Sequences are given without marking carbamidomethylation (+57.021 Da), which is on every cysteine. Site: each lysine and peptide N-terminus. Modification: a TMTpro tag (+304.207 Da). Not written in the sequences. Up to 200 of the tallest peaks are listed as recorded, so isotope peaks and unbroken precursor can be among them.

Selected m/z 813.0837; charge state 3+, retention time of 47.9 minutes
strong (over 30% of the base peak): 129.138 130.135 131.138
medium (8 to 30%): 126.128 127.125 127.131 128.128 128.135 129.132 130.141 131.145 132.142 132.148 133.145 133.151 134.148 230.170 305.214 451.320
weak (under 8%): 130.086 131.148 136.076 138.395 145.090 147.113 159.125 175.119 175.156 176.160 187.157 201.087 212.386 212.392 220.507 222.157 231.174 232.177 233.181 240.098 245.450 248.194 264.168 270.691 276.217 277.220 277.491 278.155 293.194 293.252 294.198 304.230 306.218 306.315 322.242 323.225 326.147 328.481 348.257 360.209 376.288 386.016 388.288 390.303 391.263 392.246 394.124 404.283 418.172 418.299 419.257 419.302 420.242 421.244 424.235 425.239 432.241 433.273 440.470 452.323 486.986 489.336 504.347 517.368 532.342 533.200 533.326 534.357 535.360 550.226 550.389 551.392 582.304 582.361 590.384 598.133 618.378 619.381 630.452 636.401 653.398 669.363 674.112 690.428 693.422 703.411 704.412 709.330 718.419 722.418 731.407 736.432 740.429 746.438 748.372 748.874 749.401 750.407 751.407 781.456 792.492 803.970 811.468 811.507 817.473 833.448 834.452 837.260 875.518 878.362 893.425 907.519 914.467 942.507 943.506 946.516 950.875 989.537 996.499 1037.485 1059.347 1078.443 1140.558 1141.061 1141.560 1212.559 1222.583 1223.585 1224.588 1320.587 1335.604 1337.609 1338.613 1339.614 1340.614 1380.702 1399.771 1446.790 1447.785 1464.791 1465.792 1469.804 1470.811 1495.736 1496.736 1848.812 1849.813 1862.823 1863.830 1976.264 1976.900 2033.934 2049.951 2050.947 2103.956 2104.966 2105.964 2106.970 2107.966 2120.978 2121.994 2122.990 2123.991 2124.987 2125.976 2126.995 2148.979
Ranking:
1) LAEQAERYDDMASAMK (prob. 0.99)
PTMs: only the fixed ones
Chemical formula: C91[13C]14H171N23[15N]4O34S2
Share of listed intensity explained: 73%
Bonds covered: 13 of 15
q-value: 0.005
Species: Rattus norvegicus
Fragment annotation: tag reporter at 126.128, tag reporter at 127.125, tag reporter at 127.131, tag reporter at 128.128, tag reporter at 128.135, tag reporter at 129.132, tag reporter at 129.138, tag reporter at 130.135, tag reporter at 130.141, tag reporter at 131.138, tag reporter at 131.145, tag reporter at 131.148, tag reporter at 132.142, tag reporter at 132.148, tag reporter at 133.145, tag reporter at 133.151, tag reporter at 134.148, Y immonium at 136.076, whole tag at 305.214, whole tag M+1 at 306.218, a1+ at 390.303, internal YDD at 394.124, b1+ at 418.299, b1+ M+1 at 419.302, y1+ at 451.320, y1+ M+1 at 452.323, b2+ at 489.336, internal RYDD at 550.226, y2+ at 582.361, a3+ at 590.384, b3+ at 618.378, b3+ M+1 at 619.381, y3+ at 653.398, y4-H2O+ at 722.418, y4+ at 740.429, b4+ at 746.438, b10++ at 748.372, b10++ M+1 at 748.874, y5+ at 811.468, b5+ at 817.473, y6+ at 942.507, y6+ M+1 at 943.506, b6+ at 946.516, b9+ at 1380.702, b10+ at 1495.736, b10+ M+1 at 1496.736

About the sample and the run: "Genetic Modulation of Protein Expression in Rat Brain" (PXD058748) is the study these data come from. Sample origin: Rattus norvegicus. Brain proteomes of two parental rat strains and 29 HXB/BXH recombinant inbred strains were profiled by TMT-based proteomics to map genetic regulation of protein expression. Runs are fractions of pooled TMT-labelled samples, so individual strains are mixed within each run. Recorded for this sample: material: whole brain. Protein digestion was performed with trypsin. Data were collected with HCD fragmentation on Orbitrap Fusion.